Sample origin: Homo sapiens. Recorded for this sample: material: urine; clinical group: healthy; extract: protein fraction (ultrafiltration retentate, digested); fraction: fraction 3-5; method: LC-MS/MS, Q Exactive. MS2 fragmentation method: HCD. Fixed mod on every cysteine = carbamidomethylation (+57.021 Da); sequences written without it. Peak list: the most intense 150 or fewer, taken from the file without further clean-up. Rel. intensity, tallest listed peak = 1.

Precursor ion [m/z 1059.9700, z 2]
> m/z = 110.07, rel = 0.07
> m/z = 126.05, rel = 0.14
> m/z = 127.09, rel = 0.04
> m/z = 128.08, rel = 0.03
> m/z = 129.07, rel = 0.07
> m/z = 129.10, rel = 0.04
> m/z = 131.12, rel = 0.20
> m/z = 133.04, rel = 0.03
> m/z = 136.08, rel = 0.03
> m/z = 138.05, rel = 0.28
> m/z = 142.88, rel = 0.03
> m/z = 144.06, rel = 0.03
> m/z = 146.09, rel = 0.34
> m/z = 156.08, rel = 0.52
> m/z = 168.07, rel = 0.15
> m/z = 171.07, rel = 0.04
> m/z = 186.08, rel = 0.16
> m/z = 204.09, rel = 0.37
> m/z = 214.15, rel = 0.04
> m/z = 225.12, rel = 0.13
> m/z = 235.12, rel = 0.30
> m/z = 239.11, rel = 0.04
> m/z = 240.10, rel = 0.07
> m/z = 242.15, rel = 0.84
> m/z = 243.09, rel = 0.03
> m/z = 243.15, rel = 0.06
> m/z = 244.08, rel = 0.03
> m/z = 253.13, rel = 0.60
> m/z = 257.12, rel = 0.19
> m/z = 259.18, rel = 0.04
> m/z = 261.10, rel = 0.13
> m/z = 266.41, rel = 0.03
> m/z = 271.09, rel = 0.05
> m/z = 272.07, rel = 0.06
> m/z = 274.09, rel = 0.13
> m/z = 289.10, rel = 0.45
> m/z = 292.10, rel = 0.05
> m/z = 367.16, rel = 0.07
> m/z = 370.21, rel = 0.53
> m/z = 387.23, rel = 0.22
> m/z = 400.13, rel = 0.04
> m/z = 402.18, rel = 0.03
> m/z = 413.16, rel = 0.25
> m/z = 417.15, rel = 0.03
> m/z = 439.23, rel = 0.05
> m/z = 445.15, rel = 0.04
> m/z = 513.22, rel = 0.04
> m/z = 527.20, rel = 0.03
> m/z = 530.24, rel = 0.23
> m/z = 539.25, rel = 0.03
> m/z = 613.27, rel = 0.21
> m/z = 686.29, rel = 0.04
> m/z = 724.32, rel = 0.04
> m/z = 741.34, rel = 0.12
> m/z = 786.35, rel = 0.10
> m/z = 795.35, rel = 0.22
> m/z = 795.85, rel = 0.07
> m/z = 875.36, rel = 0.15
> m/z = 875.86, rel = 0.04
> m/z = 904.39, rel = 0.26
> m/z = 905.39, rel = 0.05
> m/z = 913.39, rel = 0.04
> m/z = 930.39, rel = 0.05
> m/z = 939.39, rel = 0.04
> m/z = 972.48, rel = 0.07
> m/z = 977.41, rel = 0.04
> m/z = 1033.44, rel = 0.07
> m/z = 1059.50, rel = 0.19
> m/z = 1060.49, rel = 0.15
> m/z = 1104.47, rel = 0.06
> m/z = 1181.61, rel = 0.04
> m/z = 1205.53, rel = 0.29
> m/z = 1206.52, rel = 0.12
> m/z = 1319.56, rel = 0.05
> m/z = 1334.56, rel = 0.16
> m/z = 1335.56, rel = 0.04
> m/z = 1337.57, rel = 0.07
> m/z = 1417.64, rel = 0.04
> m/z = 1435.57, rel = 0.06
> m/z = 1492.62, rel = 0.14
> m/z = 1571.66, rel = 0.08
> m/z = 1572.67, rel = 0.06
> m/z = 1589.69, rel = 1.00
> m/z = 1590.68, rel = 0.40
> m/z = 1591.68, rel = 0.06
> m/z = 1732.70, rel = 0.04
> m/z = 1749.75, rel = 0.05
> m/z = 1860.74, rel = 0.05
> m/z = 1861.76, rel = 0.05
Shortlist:
1) IQQCPGTETAEYQSLCPH - firm
Mods: only the fixed ones | Precursor mass error: +5.1 ppm | Intensity explained: 68% | Backbone bonds with an ion: 14 of 17 | Measured neutral mass: 2117.925 Da | Order taken from the database: I1-Q2, G6-T7, S14-L15
Peak assignments:
mz,ion
1589.69,y14
242.15,b2
253.13,y2
370.21,b3
156.08,y1
289.10,QC internal
1590.68,y14 13C
235.12,y2-H2O
1205.53,y10
904.39,y7
413.16,y3
530.24,b4
795.35,y14++
613.27,y5
257.12,QQ internal
1334.56,y11
875.36,y15++
1492.62,y13
261.10,QC-CO internal
225.12,b2-NH3
741.34,y6
786.35,y14-H2O++
1571.66,y14-H2O
795.85,y14++ 13C
1033.44,y8
110.07,H immonium
1104.47,y9
1572.67,y14-H2O 13C
1591.68,y14 13C2
243.15,b2 13C
930.39,y16-H2O++
905.39,y7 13C
1860.74,y16-NH3
724.32,y6-NH3
875.86,y15++ 13C
1732.70,y15-NH3
1335.56,y11 13C
939.39,y16++
214.15,a2
513.22,b4-NH3
133.04,C(cam) immonium
417.15,QQC internal
136.08,Y immonium